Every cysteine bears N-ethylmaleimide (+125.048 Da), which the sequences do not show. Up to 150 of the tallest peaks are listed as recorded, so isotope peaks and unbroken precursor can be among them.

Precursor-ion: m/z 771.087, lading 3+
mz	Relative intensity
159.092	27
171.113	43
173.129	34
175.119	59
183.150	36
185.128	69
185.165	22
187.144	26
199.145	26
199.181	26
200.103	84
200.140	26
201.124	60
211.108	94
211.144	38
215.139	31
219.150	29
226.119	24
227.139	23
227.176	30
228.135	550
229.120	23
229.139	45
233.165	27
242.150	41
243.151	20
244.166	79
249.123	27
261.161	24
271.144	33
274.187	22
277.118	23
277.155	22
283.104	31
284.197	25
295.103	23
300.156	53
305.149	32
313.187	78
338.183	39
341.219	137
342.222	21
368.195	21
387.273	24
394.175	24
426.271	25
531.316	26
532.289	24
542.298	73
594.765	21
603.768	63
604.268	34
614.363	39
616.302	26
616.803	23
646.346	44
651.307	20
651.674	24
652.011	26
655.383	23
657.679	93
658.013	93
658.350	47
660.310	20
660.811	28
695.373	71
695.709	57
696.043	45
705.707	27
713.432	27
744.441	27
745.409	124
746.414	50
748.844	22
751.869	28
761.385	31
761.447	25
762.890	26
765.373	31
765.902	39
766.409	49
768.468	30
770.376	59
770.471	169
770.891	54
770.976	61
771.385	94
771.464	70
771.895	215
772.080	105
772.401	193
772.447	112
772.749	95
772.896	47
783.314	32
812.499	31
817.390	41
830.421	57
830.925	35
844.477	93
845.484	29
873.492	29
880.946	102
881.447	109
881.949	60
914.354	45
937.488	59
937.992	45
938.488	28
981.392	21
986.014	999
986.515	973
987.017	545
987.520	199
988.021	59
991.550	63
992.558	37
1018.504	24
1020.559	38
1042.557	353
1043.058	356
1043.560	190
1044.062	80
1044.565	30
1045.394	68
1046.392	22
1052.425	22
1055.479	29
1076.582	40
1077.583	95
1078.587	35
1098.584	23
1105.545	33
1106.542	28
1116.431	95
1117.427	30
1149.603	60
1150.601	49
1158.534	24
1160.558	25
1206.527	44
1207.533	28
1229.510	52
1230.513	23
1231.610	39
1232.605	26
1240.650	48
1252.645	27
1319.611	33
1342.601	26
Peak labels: y1 at 175.119 | int LP-28 at 183.150 | int LT-28 at 187.144 | a2 at 200.140 | b2-17 at 211.108 | int LP at 211.144 | int LT at 215.139 | b2 at 228.135 | b2 isotope at 229.139 | int QL at 242.150 | y2 at 338.183 | b3 at 341.219 | b3 isotope at 342.222 | y16^3 at 657.679 | y16^3 isotope at 658.013 | y16^3 2nd isotope at 658.350 | y17^3 at 695.373 | y17^3 isotope at 695.709 | y17^3 2nd isotope at 696.043 | y12^2 at 765.902 | y12^2 isotope at 766.409 | y13^2 at 830.421 | y13^2 isotope at 830.925 | y14^2 at 880.946 | y14^2 isotope at 881.447 | y14^2 2nd isotope at 881.949 | y15^2 at 937.488 | y15^2 isotope at 937.992 | y15^2 2nd isotope at 938.488 | y16^2 at 986.014 | y16^2 isotope at 986.515 | y16^2 2nd isotope at 987.017 | y16^2 3rd isotope at 987.520 | y17^2 at 1042.557 | y17^2 isotope at 1043.058 | y17^2 2nd isotope at 1043.560 | y17^2 3rd isotope at 1044.062 | y9 at 1160.558
Best match: VQLPLTETIRPPEEIQEYR 0.99
Chemical formula: C103H167N27O33 | Calculated monoisotopic mass: 2310.2220 Da | Matched intensity: 54% | Bond coverage: 9 of 18 | Protein match: Rho-type guanine nucleotide exchange factor, isoform F (RtGEF, A8DZ19) | Organism: Drosophila melanogaster

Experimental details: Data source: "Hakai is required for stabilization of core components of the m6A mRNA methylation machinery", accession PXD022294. The sample is from Drosophila melanogaster. Experimental condition: strain: S2R+; material: cells; silac mix: Hakai knockdown (heavy) vs lacZ control knockdown (light), forward. Enzymatic digestion was performed using trypsin. The instrument in this experiment was Q Exactive Plus; ions were fragmented by HCD.